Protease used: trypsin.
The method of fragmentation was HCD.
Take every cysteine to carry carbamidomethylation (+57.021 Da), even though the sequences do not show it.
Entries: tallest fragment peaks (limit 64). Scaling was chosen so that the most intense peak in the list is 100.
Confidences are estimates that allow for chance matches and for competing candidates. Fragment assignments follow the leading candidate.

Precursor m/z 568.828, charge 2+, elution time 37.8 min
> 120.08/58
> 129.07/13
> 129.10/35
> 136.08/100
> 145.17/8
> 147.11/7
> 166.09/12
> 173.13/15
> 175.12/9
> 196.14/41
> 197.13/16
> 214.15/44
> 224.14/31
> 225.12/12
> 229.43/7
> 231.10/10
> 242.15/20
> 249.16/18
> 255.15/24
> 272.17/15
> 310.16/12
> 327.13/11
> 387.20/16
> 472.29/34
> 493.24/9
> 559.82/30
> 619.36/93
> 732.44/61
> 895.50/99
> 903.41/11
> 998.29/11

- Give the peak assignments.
  120.08 = Imm-F; 136.08 = Imm-Y; 175.12 = y1; 214.15 = a2; 224.14 = b2-H2O; 225.12 = b2-NH3; 242.15 = b2; 255.15 = y2-NH3; 272.17 = y2; 387.20 = b3-H2O; 472.29 = y4; 559.82 = precursor-H2O 2+; 619.36 = y5; 732.44 = y6; 895.50 = y7

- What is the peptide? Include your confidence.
  QLYIFSLPR
Match probability: 99%

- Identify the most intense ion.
  The peak at m/z 136.08 comes from Imm-Y, that is, the immonium ion of tyrosine.